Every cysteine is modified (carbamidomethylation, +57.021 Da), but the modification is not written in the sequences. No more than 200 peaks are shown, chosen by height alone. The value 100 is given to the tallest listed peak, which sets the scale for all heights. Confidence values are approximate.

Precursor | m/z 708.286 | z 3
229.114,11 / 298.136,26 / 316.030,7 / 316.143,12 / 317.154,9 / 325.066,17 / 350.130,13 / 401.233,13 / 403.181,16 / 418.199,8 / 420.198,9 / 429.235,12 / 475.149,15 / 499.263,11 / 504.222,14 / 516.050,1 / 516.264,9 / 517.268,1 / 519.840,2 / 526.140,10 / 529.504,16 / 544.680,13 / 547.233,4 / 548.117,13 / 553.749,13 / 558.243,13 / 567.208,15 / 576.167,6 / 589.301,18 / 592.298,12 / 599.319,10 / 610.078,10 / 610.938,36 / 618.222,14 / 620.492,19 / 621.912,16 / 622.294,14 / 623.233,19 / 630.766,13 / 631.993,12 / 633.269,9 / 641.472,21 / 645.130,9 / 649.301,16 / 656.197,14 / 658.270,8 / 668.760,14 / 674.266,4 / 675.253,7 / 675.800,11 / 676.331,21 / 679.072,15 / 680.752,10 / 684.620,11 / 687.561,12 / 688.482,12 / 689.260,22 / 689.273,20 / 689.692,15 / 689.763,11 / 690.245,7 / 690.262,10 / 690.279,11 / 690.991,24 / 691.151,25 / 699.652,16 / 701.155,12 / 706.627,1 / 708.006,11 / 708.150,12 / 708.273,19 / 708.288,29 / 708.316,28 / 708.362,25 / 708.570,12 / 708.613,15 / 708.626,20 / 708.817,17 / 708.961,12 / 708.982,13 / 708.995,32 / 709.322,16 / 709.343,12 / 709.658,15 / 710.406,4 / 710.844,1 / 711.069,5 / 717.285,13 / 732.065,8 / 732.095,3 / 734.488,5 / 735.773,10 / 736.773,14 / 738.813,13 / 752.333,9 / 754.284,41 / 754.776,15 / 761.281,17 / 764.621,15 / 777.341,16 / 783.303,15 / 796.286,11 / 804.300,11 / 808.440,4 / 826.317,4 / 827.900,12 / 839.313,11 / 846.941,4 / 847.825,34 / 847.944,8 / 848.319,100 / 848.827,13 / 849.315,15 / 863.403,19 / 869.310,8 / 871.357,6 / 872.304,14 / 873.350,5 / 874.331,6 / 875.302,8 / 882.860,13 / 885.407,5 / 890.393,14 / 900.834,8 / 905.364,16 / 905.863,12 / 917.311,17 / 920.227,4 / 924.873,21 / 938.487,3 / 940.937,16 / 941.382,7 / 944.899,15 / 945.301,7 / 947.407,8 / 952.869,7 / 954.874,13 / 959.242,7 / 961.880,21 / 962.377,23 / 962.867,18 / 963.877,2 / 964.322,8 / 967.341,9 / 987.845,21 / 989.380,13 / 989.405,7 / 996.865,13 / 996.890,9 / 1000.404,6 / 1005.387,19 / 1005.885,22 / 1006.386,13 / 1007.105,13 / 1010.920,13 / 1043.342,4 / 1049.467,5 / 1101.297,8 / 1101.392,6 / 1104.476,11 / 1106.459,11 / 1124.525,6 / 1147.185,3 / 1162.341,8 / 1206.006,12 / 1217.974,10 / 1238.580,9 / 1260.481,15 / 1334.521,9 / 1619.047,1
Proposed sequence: no confident match

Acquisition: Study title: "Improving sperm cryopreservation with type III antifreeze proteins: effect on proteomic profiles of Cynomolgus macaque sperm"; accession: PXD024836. Sample conditions: organism: Macaca fascicularis; material: sperm. Digestion of the proteins employed trypsin. Instrument = timsTOF Pro.